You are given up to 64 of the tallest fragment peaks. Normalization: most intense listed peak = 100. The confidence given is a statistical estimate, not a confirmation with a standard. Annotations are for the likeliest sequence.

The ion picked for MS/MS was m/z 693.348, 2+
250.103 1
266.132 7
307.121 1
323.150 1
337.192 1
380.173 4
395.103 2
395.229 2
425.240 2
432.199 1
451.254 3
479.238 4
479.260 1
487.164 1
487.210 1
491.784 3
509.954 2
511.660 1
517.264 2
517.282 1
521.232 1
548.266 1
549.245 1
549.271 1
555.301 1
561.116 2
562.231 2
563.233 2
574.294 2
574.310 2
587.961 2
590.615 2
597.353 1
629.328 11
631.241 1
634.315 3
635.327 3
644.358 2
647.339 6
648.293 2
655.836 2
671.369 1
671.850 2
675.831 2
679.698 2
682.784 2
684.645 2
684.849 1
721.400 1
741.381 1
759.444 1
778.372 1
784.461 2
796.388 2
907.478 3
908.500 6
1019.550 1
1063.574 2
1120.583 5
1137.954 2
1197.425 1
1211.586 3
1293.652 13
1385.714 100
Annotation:
y5 517.264
y6 +G 574.294
y9 +SVF 907.478
y11 +GV 1063.574
y12 +G 1120.583
y13++ +H 629.328
b2 +[Carbamidomethyl]-AH 266.132
b3 +G 323.150
b4 +G 380.173
b5 +V 479.238
b13 1211.586
b6-H2O 548.266
b7-H2O 647.339
precursor-NH3++ 684.849
precursor 1385.714
Proposed peptides:
- [Carbamidomethyl]-AHGGVSVFGGVGER - 0.85
Calculated monoisotopic mass: 1384.6848 Da; Share of listed intensity explained: 60%; Bond coverage: 8 of 13; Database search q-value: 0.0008

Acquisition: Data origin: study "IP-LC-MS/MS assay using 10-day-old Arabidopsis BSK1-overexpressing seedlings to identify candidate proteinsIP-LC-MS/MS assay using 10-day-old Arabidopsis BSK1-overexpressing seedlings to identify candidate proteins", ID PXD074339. Material from Arabidopsis thaliana was analysed. The sample: material: seedlings; time: 10 days; extract: anti-GFP immunoprecipitation. The proteins were cleaved with trypsin. Data were collected with CID fragmentation on timsTOF Pro.